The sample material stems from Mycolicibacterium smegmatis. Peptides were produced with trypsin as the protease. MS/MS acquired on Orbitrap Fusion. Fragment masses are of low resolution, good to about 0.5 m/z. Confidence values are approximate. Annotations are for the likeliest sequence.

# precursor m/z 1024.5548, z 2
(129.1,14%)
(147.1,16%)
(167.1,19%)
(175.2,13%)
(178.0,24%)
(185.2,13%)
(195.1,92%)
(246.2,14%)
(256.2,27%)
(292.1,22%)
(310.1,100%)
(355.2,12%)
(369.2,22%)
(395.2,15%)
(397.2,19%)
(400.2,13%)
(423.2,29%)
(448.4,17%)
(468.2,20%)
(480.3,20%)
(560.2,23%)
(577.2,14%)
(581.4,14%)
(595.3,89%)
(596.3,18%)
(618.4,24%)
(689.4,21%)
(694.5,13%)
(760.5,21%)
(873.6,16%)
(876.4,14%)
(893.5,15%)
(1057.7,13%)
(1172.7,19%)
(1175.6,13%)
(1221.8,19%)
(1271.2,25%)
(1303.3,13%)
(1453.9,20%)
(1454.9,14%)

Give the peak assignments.
147.1 y1 +K | 246.2 y2 +V | 448.4 y4 +TT | 618.4 y6 +GI | 689.4 y7 +A | 760.5 y8 +A | 873.6 y9 +L | 1057.7 y11 +AL | 1172.7 y12 +D | 1453.9 y15 +PAI | 195.1 b2 +GH | 310.1 b3 +D | 423.2 b4 +L | 480.3 b5 +G | 595.3 b6 +D | 876.4 b9 +PAI | 1175.6 b12 +DAL | 129.1 y1-H2O | 292.1 b3-H2O | 577.2 b6-H2O | 167.1 a2 | 395.2 a4 | 596.3 b6 iso1 | 1454.9 y15 iso1

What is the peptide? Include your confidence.
GHDLGDPAIDALLAAGITTVK (prob. 99%)

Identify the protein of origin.
DNA-directed RNA polymerase subunit beta' (rpoC, A0QS66), residues 940 to 960.

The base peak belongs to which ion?
Peak m/z 310.1 -> b3: the first 3 residues (GHD), charge 1+.

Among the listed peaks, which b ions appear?
b2, b3, b4, b5, b6, b9 and b12.